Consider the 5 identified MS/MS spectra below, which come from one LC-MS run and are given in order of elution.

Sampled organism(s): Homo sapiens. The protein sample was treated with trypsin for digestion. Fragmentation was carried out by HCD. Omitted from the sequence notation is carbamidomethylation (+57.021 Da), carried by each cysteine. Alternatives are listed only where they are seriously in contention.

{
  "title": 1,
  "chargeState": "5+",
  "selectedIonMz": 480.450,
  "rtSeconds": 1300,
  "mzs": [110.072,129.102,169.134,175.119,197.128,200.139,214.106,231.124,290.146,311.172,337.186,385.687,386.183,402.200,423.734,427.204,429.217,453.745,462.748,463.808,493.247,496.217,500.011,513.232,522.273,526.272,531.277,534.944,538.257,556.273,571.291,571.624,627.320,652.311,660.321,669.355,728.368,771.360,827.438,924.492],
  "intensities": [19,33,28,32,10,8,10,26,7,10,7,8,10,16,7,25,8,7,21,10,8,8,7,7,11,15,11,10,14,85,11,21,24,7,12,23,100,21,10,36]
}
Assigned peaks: y(1) +R = 175.119 | y(2) +D = 290.146 | y(3) +H = 427.204 | y(3)²⁺ = 214.106 | y(4) +V = 526.272 | y(5) +T = 627.320 | y(6) +T = 728.368 | y(7) +V = 827.438 | y(8) +P = 924.492 | y(8)²⁺ = 462.748 | y(9)²⁺ +H = 531.277 | b(2) +AK = 200.139 | b(4) +SD = 402.200 | b(6) +PG = 556.273 | b(7) +I = 669.355 | b(10)²⁺ +QST = 493.247 | y(8)-H2O²⁺ = 453.745 | y(9)-H2O²⁺ = 522.273 | b(6)-H2O = 538.257 | PV-CO internal = 169.134 | PV internal = 197.128 | imm H = 110.072
Best candidate: AKSDPGIQSTSHKHPVTTVHDR - 99%
Calculated monoisotopic mass: 2397.2149 Da; From protein: Uncharacterized protein C9orf43 (C9orf43, Q8TAL5); Taxon: Homo sapiens

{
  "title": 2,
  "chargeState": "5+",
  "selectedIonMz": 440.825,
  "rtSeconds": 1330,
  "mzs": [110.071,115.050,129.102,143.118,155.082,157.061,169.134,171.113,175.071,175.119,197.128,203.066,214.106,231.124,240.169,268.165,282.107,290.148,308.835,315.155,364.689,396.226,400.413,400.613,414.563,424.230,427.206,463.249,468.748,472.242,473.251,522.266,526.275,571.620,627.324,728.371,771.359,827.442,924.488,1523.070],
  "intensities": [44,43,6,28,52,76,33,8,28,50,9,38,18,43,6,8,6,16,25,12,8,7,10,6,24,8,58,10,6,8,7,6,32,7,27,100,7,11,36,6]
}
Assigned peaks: y(1) +R = 175.119 | y(2) +D = 290.148 | y(3) +H = 427.206 | y(3)²⁺ = 214.106 | y(4) +V = 526.275 | y(5) +T = 627.324 | y(6) +T = 728.371 | y(6)²⁺ = 364.689 | y(7) +V = 827.442 | y(8) +P = 924.488 | y(8)³⁺ = 308.835 | b(2) +SD = 203.066 | b(3)-H2O = 282.107 | a(2) = 175.071 | GI-CO internal = 143.118 | PG internal = 155.082 | PV-CO internal = 169.134 | GI internal = 171.113 | PV internal = 197.128 | PGI internal = 268.165 | PGIQ internal = 396.226 | imm H = 110.071
Best candidate: SDPGIQSTSHKHPVTTVHDR isolated at M+1 - 90%
Calculated monoisotopic mass: 2198.0828 Da; From protein: Uncharacterized protein C9orf43 (C9orf43, Q8TAL5); Taxon: Homo sapiens

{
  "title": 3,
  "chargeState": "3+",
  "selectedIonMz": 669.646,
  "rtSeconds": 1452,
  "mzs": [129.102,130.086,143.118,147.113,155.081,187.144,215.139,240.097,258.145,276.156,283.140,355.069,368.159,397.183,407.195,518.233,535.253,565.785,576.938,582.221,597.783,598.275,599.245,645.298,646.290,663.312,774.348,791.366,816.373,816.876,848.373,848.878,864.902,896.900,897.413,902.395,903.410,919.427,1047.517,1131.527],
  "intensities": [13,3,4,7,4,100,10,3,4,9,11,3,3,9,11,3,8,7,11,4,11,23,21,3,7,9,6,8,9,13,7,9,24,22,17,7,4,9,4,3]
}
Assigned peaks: y(1) +K = 147.113 | y(2) +E = 276.156 | y(3) +M = 407.195 | y(4) +Q = 535.253 | y(5) +Q = 663.312 | y(6) +Q = 791.366 | y(7) +Q = 919.427 | y(8) +K = 1047.517 | y(9)²⁺ +M[+15.9949] = 597.783 | y(14)²⁺ = 848.373 | y(15)²⁺ +P = 896.900 | b(2) +TL = 215.139 | y(1)-H2O = 129.102 | y(1)-NH3 = 130.086 | y(2)-H2O = 258.145 | y(5)-H2O = 645.298 | y(5)-NH3 = 646.290 | y(6)-NH3 = 774.348 | y(7)-NH3 = 902.395 | y(9)-CH4SO²⁺ = 565.785 | y(14)-CH4SO²⁺ = 816.373 | y(15)-CH4SO²⁺ = 864.902 | a(2) = 187.144 | PG internal = 155.081 | PGQ internal = 283.140 | PGQN internal = 397.183 | PGQNSD internal = 599.245 | y(14)-CH4SO²⁺ 13C = 816.876 | y(14)²⁺ 13C = 848.878
Best candidate: TLPGQNSDM[+15.9949]KQQQQMEK - 99%
Calculated monoisotopic mass: 2005.9197 Da; From protein: Uncharacterized protein C9orf43 (C9orf43, Q8TAL5); Taxon: Homo sapiens

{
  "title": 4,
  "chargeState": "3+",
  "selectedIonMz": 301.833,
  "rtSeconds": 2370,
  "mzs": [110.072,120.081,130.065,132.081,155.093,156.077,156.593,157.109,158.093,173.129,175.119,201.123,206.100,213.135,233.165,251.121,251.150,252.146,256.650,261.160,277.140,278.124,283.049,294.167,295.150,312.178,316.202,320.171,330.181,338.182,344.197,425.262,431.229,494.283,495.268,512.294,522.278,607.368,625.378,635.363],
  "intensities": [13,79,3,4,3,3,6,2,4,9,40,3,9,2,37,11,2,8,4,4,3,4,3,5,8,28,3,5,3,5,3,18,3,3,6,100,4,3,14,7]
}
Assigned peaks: y(1) +R = 175.119 | y(2) +H = 312.178 | y(2)²⁺ = 156.593 | y(3) +I = 425.262 | y(3)²⁺ = 213.135 | y(4) +S = 512.294 | y(4)²⁺ = 256.650 | y(5) +L = 625.378 | y(1)-H2O = 157.109 | y(1)-NH3 = 158.093 | y(2)-H2O = 294.167 | y(2)-NH3 = 295.150 | y(4)-H2O = 494.283 | y(4)-NH3 = 495.268 | y(5)-H2O = 607.368 | a(2) = 251.121 | LS-CO internal = 173.129 | LS internal = 201.123 | FL-CO internal = 233.165 | IH internal = 251.150 | FL internal = 261.160 | SIH-H2O internal = 320.171 | SIH internal = 338.182 | imm H = 110.072 | imm F = 120.081
Best candidate: MFLSIHR - 99%
Calculated monoisotopic mass: 902.4796 Da; From protein: Uncharacterized protein C9orf43 (C9orf43, Q8TAL5); Taxon: Homo sapiens

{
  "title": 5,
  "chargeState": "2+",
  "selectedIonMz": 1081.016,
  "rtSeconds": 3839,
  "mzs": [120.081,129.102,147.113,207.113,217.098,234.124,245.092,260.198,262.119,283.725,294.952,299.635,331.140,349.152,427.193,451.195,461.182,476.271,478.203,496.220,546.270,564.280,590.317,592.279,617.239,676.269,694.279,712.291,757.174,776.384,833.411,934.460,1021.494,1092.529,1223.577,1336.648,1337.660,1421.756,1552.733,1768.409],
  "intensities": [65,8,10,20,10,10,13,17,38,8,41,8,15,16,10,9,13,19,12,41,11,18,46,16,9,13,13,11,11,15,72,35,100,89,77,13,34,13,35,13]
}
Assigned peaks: y(1) +K = 147.113 | y(2) +L = 260.198 | y(4) +SE = 476.271 | y(5) +N = 590.317 | y(6) +W = 776.384 | y(7) +G = 833.411 | y(8) +T = 934.460 | y(9) +S = 1021.494 | y(10) +A = 1092.529 | y(11) +M = 1223.577 | y(12) +I = 1336.648 | y(14) +SE = 1552.733 | y(1)-H2O = 129.102 | b(5)-NH3 = 592.279 | FN-CO internal = 234.124 | FN internal = 262.119 | SFN-H2O internal = 331.140 | SFN internal = 349.152 | SFNF internal = 496.220 | imm F = 120.081
Best candidate: ISFNFSEIMASTGWNSELK - 99%
Calculated monoisotopic mass: 2160.0198 Da; From protein: Uncharacterized protein C9orf43 (C9orf43, Q8TAL5); Taxon: Homo sapiens